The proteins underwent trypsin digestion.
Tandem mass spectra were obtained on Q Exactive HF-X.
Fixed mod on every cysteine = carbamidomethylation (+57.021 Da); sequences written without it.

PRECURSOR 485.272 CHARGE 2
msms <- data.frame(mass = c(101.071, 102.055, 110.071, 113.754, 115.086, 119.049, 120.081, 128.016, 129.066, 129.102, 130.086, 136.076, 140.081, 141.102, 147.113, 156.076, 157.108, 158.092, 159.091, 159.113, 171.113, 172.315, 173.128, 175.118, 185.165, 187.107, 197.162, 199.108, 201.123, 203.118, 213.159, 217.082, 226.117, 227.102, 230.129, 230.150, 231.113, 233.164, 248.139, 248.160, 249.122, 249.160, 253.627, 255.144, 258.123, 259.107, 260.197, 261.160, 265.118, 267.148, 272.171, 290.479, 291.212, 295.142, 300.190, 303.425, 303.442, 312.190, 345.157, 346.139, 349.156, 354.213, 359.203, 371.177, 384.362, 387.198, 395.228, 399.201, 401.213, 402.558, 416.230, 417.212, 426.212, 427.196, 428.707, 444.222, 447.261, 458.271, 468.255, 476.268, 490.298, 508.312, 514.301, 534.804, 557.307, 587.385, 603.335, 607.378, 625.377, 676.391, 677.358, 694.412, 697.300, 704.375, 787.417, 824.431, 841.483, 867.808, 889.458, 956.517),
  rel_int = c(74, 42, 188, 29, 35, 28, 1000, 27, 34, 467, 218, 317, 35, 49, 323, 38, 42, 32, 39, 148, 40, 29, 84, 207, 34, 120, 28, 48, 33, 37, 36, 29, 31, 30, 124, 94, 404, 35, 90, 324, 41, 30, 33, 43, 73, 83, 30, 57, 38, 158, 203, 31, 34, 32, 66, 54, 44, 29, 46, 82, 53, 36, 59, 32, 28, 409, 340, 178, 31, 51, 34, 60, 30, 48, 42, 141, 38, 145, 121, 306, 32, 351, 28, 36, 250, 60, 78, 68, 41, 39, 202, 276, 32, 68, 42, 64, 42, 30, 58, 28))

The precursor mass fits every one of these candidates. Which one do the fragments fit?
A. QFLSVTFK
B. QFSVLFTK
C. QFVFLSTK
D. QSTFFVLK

B (QFSVLFTK). The matched b and y ions number 4 for A, 7 for B, 4 for C and 3 for D.

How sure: very strong, 99%
Marked peaks: 101.071: a1, 120.081: F immonium, 129.102: y1-H2O, 130.086: y1-NH3, 147.113: y1, 159.113: int SV-CO, 185.165: int VL-CO, 187.107: int SV, 213.159: int VL, 230.150: y2-H2O, 231.113: int FT-H2O, 233.164: int LF-CO, 248.139: a2, 248.160: y2, 249.122: int FT, 258.123: b2-H2O, 259.107: b2-NH3, 261.160: int LF, 300.190: int SVL, 345.157: b3-H2O, 346.139: b3-NH3, 395.228: y3, 444.222: b4-H2O, 447.261: int FSVL, 476.268: precursor-H2O 2+, 490.298: y4-H2O, 508.312: y4, 557.307: b5-H2O, 607.378: y5, 694.412: y6, 704.375: b6-H2O, 841.483: y7